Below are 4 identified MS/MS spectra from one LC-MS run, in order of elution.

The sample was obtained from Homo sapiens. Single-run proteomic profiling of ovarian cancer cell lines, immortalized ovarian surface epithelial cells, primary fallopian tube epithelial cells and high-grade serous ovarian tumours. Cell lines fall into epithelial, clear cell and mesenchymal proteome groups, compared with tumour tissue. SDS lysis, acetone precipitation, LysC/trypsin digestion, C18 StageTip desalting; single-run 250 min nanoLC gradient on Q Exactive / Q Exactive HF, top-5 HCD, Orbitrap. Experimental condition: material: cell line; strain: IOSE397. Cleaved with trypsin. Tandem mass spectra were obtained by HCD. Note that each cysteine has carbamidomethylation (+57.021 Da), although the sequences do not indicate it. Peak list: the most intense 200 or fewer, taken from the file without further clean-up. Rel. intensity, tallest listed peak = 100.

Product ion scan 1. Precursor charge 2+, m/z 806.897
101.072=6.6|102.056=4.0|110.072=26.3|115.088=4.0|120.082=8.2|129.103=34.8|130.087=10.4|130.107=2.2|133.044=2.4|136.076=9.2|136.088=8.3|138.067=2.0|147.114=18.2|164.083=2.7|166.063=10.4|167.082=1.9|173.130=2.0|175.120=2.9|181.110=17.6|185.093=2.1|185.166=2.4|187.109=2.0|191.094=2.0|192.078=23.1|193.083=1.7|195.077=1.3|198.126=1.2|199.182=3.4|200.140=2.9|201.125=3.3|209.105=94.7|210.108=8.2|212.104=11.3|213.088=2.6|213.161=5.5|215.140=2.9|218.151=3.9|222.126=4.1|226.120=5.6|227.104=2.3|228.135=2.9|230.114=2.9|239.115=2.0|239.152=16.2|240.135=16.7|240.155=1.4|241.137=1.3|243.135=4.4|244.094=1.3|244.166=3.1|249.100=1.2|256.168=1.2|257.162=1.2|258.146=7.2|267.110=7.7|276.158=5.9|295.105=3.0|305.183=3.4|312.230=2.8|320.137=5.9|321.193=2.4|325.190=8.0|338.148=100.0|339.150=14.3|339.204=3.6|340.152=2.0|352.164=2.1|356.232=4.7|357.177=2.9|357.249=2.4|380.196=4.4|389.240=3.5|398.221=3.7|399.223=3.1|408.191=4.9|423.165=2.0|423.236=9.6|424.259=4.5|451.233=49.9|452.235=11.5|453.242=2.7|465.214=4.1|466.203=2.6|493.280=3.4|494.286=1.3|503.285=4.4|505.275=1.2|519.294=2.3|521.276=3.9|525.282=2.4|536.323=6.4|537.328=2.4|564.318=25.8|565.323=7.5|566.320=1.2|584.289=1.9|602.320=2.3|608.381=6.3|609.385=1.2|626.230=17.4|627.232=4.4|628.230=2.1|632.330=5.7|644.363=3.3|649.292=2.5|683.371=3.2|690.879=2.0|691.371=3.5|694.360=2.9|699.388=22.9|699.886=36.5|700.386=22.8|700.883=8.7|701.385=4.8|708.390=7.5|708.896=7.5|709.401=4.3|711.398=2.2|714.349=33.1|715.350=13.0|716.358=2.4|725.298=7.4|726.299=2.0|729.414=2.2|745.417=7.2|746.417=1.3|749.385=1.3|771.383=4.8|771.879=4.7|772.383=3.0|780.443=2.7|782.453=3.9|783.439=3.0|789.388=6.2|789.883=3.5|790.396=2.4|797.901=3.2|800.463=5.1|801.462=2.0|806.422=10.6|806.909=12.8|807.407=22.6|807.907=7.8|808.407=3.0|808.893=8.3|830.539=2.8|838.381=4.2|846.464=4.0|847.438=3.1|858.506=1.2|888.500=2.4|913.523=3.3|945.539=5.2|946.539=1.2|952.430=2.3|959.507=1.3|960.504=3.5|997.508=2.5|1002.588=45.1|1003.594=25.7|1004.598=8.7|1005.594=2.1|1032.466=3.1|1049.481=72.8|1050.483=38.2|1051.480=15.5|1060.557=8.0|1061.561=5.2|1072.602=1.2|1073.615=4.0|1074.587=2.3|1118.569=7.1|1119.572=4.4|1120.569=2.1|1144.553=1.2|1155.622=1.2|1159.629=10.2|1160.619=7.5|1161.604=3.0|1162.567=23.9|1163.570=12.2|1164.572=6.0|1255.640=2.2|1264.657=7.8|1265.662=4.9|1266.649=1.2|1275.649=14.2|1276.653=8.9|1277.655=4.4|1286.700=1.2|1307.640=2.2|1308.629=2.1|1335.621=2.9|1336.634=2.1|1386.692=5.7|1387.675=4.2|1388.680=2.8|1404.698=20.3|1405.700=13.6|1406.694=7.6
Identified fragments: 147.114 y1, 218.151 y2, 305.183 y3, 465.214 y4, 952.430 y8, 1049.481 y9, 1162.567 y10, 1275.649 y11, 1404.698 y12, 771.383 y13++, 209.105 b2, 338.148 b3, 451.233 b4, 564.318 b5, 129.103 y1-H2O, 130.087 y1-NH3, 200.140 y2-H2O, 201.125 y2-NH3, 1144.553 y10-H2O, 1386.692 y12-H2O, 1387.675 y12-NH3, 191.094 b2-H2O, 320.137 b3-H2O, 181.110 a2, 423.236 a4, 536.323 a5, 797.901 precursor-H2O++, 185.093 internal-PN(+0.98)-CO, 185.166 internal-LV-CO, 213.088 internal-PN(+0.98), 213.161 internal-LV, 215.140 internal-EI-CO, 239.115 internal-HE-CO, 243.135 internal-EI, 249.100 internal-HE-H2O, 267.110 internal-HE, 380.196 internal-HEI, 493.280 internal-HEIL, 102.056 imm E, 110.072 imm H, 133.044 imm C(cam), 130.107 y1-H2O isotope, 210.108 b2 isotope, 339.150 b3 isotope, 340.152 b3 2nd isotope, 452.235 b4 isotope, 453.242 b4 2nd isotope, 494.286 internal-HEIL isotope, 537.328 a5 isotope, 565.323 b5 isotope, 771.879 y13++ isotope, 772.383 y13++ 2nd isotope, 1050.483 y9 isotope, 1051.480 y9 2nd isotope, 1163.570 y10 isotope, 1164.572 y10 2nd isotope, 1276.653 y11 isotope, 1277.655 y11 2nd isotope, 1388.680 y12-NH3 isotope, 1405.700 y12 isotope, 1406.694 y12 2nd isotope
Top hit: AHEILPN(+0.98)LVCCSAK, 99%
Cleavages seen: 10 of 13 | Protein match: T-complex protein 1 subunit theta (CCT8, P50990) | Residues the ladder does not order: N7-C10

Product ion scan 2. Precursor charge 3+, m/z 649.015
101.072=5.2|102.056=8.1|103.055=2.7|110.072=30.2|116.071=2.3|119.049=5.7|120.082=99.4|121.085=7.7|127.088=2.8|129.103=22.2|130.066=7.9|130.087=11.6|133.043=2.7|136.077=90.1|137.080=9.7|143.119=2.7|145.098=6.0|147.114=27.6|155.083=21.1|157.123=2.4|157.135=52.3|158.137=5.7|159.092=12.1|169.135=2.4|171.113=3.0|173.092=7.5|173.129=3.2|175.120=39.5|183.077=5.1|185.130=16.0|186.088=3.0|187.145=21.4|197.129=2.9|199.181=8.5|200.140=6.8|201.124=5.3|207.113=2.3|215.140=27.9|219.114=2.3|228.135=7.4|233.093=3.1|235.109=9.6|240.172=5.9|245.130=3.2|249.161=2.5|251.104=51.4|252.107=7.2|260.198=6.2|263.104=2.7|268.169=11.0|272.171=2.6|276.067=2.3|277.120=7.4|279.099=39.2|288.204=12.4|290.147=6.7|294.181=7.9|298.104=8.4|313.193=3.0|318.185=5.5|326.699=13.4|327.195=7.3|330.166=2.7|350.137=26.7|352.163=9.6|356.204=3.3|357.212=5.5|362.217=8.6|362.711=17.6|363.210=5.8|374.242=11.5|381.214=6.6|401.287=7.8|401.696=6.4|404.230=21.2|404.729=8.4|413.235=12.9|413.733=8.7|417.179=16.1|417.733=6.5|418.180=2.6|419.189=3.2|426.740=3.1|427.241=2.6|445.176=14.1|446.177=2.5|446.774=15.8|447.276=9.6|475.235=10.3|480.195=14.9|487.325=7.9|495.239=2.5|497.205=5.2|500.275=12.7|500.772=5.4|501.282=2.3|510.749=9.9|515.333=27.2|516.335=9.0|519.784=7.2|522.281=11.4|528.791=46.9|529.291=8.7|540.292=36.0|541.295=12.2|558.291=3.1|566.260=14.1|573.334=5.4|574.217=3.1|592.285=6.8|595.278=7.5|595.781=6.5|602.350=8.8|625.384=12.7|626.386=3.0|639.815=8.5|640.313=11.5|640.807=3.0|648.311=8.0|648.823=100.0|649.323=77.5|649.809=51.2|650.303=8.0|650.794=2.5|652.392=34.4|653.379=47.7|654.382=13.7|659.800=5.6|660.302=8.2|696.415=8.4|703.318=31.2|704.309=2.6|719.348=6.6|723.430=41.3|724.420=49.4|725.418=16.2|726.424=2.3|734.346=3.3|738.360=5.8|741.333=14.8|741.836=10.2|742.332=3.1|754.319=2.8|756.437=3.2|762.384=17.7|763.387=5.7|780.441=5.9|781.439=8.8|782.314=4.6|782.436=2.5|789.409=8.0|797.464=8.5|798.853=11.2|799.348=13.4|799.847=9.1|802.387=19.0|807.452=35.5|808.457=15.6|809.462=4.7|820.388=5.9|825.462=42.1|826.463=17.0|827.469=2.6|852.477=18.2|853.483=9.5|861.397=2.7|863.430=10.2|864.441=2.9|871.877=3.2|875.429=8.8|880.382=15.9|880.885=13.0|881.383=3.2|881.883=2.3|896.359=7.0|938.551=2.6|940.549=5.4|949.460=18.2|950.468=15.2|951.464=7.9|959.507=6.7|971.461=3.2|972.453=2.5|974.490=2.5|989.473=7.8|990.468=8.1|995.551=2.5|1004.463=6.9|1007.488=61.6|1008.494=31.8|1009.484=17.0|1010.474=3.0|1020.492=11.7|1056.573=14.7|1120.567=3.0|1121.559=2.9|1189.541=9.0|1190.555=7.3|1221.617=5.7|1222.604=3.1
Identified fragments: 147.114 y1, 260.198 y2, 374.242 y3, 487.325 y4, 602.350 y5, 762.384 y6, 863.430 y7, 1007.488 y9, 1120.567 y10, 1221.617 y11, 356.204 b3, 540.292 b5, 653.379 b6, 327.195 b6++, 724.420 b7, 362.711 b7++, 825.462 b8, 413.235 b8++, 938.551 b9, 129.103 y1-H2O, 130.087 y1-NH3, 357.212 y3-NH3, 989.473 y9-H2O, 990.468 y9-NH3, 495.239 y9-H2O++, 522.281 b5-H2O, 318.185 b6-H2O++, 807.452 b8-H2O, 404.230 b8-H2O++, 625.384 a6, 696.415 a7, 797.464 a8, 101.072 imm Q, 133.043 imm C(cam), 363.210 b7++ isotope, 404.729 b8-H2O++ isotope, 413.733 b8++ isotope, 541.295 b5 isotope, 626.386 a6 isotope, 654.382 b6 isotope, 725.418 b7 isotope, 726.424 b7 2nd isotope, 763.387 y6 isotope, 808.457 b8-H2O isotope, 809.462 b8-H2O 2nd isotope, 826.463 b8 isotope, 827.469 b8 2nd isotope, 864.441 y7 isotope, 1008.494 y9 isotope
Top hit: RQAPSIATIGSTCDLNLK, 99%
Cleavages seen: 13 of 17 | Protein match: Filamin-C (FLNC, Q14315) | Residues the ladder does not order: R1-A3, P4-S5, G10-S11

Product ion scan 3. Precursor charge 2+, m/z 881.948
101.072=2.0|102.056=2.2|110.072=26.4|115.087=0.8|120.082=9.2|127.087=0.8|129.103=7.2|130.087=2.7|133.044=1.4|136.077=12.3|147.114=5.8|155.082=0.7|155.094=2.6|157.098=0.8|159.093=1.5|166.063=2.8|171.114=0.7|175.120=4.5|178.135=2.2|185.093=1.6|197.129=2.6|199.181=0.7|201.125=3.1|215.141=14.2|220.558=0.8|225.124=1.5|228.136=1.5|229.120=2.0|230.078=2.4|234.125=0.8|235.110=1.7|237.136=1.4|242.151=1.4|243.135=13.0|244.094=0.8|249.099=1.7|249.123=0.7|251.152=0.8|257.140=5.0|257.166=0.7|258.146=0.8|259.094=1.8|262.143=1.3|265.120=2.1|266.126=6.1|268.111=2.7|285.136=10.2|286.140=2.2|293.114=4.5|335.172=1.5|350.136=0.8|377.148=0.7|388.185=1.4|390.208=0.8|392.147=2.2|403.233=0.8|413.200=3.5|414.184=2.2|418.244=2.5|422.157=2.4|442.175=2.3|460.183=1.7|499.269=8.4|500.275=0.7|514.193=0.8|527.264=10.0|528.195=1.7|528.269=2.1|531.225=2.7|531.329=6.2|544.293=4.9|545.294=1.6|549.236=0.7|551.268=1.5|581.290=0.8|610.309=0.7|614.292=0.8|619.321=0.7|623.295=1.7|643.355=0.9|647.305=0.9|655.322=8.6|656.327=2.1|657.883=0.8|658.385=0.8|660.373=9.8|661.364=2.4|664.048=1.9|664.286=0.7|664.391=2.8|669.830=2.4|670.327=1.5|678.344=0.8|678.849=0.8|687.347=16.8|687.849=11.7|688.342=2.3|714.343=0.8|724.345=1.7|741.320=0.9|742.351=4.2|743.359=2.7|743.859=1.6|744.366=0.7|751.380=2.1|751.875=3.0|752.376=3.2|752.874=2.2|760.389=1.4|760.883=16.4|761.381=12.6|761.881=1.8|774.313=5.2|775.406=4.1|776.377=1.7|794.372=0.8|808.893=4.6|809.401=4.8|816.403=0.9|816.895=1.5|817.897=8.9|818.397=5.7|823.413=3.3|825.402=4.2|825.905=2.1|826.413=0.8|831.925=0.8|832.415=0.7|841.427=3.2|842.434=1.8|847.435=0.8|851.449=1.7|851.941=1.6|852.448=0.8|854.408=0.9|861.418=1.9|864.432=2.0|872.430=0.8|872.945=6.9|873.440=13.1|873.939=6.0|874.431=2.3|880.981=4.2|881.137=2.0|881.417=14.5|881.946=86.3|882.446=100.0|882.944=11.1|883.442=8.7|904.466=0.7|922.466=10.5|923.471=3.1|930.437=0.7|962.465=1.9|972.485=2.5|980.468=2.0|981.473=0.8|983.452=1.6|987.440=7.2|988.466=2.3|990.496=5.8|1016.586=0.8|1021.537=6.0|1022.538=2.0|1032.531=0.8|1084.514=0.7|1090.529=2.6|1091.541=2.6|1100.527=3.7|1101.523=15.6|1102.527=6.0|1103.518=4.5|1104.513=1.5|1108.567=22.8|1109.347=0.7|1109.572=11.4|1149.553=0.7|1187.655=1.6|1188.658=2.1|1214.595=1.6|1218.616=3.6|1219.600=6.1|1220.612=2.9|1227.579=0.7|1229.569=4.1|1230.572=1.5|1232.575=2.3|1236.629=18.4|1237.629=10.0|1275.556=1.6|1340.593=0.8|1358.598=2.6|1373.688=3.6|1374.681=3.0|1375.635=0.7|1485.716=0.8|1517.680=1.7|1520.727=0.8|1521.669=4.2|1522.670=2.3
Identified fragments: 147.114 y1, 262.143 y2, 418.244 y3, 531.329 y4, 660.373 y5, 775.406 y6, 922.466 y7, 1021.537 y8, 1108.567 y9, 1236.629 y10, 1373.688 y11, 687.347 y11++, 760.883 y12++, 825.402 y13++, 243.135 b2, 390.208 b3, 527.264 b4, 655.322 b5, 742.351 b6, 841.427 b7, 1232.575 b10, 751.380 b12++, 808.893 b13++, 129.103 y1-H2O, 130.087 y1-NH3, 904.466 y7-H2O, 1218.616 y10-H2O, 1219.600 y10-NH3, 610.309 y10-NH3++, 678.344 y11-H2O++, 751.875 y12-H2O++, 752.376 y12-NH3++, 816.403 y13-H2O++, 816.895 y13-NH3++, 225.124 b2-H2O, 724.345 b6-H2O, 823.413 b7-H2O, 215.141 a2, 499.269 a4, 872.945 precursor-H2O++, 873.440 precursor-NH3++, 881.946 precursor++, 257.140 internal-FH-CO, 266.126 internal-HQ, 285.136 internal-FH, 392.147 internal-FDE, 101.072 imm Q, 102.056 imm E, 110.072 imm H, 120.082 imm F, 258.146 internal-FH-CO isotope, 286.140 internal-FH isotope, 500.275 a4 isotope, 528.269 b4 isotope, 656.327 b5 isotope, 678.849 y11-H2O++ isotope, 687.849 y11++ isotope, 743.359 b6 isotope, 744.366 b6 2nd isotope, 752.874 y12-NH3++ isotope, 761.381 y12++ isotope, 761.881 y12++ 2nd isotope, 809.401 b13++ isotope, 825.905 y13++ isotope, 826.413 y13++ 2nd isotope, 842.434 b7 isotope, 873.939 precursor-NH3++ isotope, 882.446 precursor++ isotope, 882.944 precursor++ 2nd isotope, 883.442 precursor++ 3rd isotope, 923.471 y7 isotope, 1022.538 y8 isotope, 1109.572 y9 isotope, 1220.612 y10-NH3 isotope, 1237.629 y10 isotope, 1374.681 y11 isotope
Top hit: LEFHQSVFDELRDK, 99%
Cleavages seen: 13 of 13 | Protein match: Negative elongation factor B (NELFB, Q8WX92) | Residues the ladder does not order: none

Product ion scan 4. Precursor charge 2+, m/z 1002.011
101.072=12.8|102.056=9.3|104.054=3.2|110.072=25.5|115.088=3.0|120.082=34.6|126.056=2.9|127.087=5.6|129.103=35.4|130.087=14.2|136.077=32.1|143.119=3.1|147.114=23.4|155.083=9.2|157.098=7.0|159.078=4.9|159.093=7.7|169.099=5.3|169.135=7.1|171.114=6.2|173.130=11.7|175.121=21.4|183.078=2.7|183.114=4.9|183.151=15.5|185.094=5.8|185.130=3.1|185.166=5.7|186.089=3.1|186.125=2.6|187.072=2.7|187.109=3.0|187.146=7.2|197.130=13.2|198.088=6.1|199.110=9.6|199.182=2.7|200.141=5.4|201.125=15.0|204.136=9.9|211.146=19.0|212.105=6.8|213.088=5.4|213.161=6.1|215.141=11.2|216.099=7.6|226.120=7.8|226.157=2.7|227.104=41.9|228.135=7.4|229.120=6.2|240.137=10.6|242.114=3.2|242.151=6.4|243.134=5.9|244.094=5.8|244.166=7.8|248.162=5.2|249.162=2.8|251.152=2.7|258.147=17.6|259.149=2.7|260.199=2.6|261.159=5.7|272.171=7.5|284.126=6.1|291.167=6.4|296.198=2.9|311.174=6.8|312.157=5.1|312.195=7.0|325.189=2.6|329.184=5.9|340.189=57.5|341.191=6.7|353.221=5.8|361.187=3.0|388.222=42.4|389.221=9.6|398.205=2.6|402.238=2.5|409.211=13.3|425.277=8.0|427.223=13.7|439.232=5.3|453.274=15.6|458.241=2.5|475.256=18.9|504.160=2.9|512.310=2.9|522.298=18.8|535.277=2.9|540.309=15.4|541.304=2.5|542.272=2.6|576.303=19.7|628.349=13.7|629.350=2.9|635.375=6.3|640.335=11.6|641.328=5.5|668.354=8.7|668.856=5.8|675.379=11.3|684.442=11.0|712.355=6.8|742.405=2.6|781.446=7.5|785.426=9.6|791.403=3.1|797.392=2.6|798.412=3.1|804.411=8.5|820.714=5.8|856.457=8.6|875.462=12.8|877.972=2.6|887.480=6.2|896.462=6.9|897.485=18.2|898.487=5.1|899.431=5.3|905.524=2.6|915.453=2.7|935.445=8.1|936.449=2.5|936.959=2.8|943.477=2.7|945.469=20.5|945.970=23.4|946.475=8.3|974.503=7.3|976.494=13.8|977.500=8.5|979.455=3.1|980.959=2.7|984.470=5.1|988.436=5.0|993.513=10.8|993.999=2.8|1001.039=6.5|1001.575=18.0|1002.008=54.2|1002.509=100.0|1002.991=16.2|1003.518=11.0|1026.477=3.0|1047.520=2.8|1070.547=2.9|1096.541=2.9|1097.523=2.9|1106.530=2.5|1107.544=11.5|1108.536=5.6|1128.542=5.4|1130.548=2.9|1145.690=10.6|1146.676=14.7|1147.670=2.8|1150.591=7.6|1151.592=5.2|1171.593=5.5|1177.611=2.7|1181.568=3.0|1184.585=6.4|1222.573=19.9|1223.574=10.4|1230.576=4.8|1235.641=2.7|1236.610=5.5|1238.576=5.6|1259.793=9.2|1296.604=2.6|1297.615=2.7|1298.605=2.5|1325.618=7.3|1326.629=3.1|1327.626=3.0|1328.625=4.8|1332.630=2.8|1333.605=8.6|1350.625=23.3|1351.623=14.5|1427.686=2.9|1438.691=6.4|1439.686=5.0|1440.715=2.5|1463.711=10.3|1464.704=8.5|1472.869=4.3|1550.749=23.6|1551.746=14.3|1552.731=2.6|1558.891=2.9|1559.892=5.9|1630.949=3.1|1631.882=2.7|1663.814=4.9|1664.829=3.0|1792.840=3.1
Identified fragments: 147.114 y1, 204.136 y2, 291.167 y3, 388.222 y4, 475.256 y5, 576.303 y6, 675.379 y7, 804.411 y8, 875.462 y9, 976.494 y10, 1107.544 y11, 1222.573 y12, 1350.625 y13, 1463.711 y14, 1550.749 y15, 1663.814 y16, 945.469 y18++, 211.146 b2, 340.189 b3, 453.274 b4, 540.309 b5, 781.446 b7, 129.103 y1-H2O, 130.087 y1-NH3, 186.125 y2-H2O, 187.109 y2-NH3, 1332.630 y13-H2O, 1333.605 y13-NH3, 522.298 b5-H2O, 635.375 b6-H2O, 183.151 a2, 312.195 a3, 425.277 a4, 512.310 a5, 993.513 precursor-NH3++, 1002.008 precursor++, 242.114 internal-PSG, 311.174 internal-SIQ-H2O, 329.184 internal-SIQ, 427.223 internal-PEIS, 101.072 imm Q, 102.056 imm E, 104.054 imm M, 341.191 b3 isotope, 389.221 y4 isotope, 945.970 y18++ isotope, 946.475 y18++ 2nd isotope, 977.500 y10 isotope, 1002.509 precursor++ isotope, 1223.574 y12 isotope, 1351.623 y13 isotope, 1464.704 y14 isotope, 1551.746 y15 isotope, 1664.829 y16 isotope
Top hit: IPEISIQDMTAQ(+0.98)VTSPSGK, 99%
Cleavages seen: 18 of 18 | Protein match: Filamin-A (FLNA, P21333) | Residues the ladder does not order: none